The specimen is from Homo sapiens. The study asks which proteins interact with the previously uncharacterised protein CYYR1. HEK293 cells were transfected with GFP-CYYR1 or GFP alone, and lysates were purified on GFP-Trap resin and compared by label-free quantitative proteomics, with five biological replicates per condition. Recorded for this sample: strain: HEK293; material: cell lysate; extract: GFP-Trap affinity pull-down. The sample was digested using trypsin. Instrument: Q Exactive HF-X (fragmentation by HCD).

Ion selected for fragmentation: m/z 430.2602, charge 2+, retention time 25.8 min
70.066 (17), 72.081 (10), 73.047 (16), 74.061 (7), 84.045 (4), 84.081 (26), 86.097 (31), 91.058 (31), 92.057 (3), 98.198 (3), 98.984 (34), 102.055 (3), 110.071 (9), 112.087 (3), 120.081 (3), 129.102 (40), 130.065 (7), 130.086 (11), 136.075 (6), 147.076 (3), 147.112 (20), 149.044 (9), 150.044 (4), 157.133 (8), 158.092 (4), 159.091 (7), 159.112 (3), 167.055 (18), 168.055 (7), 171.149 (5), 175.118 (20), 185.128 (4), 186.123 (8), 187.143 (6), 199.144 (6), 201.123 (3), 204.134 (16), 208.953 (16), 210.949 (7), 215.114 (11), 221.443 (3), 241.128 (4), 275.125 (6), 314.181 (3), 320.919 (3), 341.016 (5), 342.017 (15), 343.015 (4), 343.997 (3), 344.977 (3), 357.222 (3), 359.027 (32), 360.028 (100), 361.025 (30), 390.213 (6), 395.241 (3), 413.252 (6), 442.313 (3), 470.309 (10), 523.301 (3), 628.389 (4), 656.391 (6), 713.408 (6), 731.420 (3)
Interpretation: TRVIWGK - high
Theoretical neutral mass: 858.5076 Da
Error: -2.0 ppm
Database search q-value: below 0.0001
Protein match: Large ribosomal subunit protein eL33 (RPL35A, P18077)
Position in protein: 67-73
Organism: Homo sapiens
Order not fixed by the main ion series: T1-V3
Labelled peaks:
72.081  imm V
74.061  a1
84.081  imm K-NH3
86.097  imm L/I
112.087  imm R-NH3
129.102  y1-H2O
130.086  y1-NH3
147.112  y1
159.091  imm W
186.123  y2-H2O
204.134  y2
241.128  b2-NH3
357.222  b3
390.213  y3
442.313  a4
470.309  b4
628.389  a5
656.391  b5
713.408  b6